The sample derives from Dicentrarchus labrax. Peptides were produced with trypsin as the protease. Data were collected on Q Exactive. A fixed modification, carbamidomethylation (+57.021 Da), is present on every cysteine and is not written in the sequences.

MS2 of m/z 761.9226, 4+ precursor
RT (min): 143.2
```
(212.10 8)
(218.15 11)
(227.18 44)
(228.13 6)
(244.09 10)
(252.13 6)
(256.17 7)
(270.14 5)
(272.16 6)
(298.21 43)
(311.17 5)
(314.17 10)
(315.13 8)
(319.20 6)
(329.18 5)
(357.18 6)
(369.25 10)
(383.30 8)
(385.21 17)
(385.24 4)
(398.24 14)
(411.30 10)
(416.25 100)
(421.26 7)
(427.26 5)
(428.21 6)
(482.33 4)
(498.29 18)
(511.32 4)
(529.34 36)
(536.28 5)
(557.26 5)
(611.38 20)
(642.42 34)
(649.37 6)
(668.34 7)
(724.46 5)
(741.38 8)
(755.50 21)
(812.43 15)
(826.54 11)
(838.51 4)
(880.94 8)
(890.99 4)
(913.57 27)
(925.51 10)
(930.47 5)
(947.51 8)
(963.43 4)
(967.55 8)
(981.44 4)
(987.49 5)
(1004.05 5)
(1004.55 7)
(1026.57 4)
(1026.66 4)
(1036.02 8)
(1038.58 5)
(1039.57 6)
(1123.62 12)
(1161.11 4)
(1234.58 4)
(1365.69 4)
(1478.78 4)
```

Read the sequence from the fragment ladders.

A neutral mass of 3043.661 Da follows from the precursor at m/z 761.9226 with charge 4+.

From the C-terminus, the y series, with water plus one proton (19.018) as its origin:
y2 218.15: +199.13 = possibly A + K
y3 319.20: +101.05 = T
y4 416.25: +97.05 = P
y5 529.34: +113.09 = L/I
y6 642.42: +113.08 = L/I
y7 755.50: +113.08 = L/I
y8 826.54: +71.04 = A
y9 913.57: +87.03 = S
y10 1026.66: +113.09 = L/I
MH+ exceeds the last y ion by 2018.01, corresponding to a stretch that the mass alone does not identify

We read the b series from the N-terminus, starting from a proton (1.007):
b2 227.18: +226.17 = tentatively L/I + L/I
b3 298.21: +71.03 = A
b4 411.30: +113.09 = L/I
b5 482.33: +71.03 = A
b6 611.38: +129.05 = E
b7 724.46: +113.08 = L/I
b8 838.51: +114.05 = N
b9 967.55: +129.04 = E
b10 1038.58: +71.03 = A

From b 1038.58, y 1026.66 and the neutral mass: 980.44 = a stretch that the mass alone does not identify

Result: [226.17 Da]ALAELNEA[980.44 Da]LSALLLPT[199.13 Da], incomplete where a mass is shown. Any L could be I.

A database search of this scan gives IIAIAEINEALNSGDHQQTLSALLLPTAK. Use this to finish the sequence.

226.17 = II (calculated 226.168)
980.44 = LNSGDHQQT (calculated 980.431)
199.13 = AK (calculated 199.132)
The whole peptide comes to 3043.655 Da, against 3043.661 measured.

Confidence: 99%
Fragment annotation:
y2 218.15
b2 227.18
internal IN 228.13
internal NE 244.09
internal PTA-H2O 252.13
y5-H2O++ 256.17
internal PTA 270.14
internal LSA 272.16
b3 298.21
internal IAE 314.17
internal NEA 315.13
y3 319.20
internal EIN 357.18
y7-H2O++ 369.25
a4 383.30
internal AIAE 385.21
internal LSAL 385.24
y4-H2O 398.24
b4 411.30
y4 416.25
internal IAEI 427.26
internal AEIN 428.21
b5 482.33
y5-H2O 511.32
y5 529.34
b6 611.38
y6 642.42
b7 724.46
y7 755.50
y8 826.54
b8 838.51
y9 913.57
y18++ 947.51
b9 967.55
y19++ 1004.05
y19++ M+1 1004.55
y10 1026.66
b10 1038.58
y20++ 1039.57
y22++ 1161.11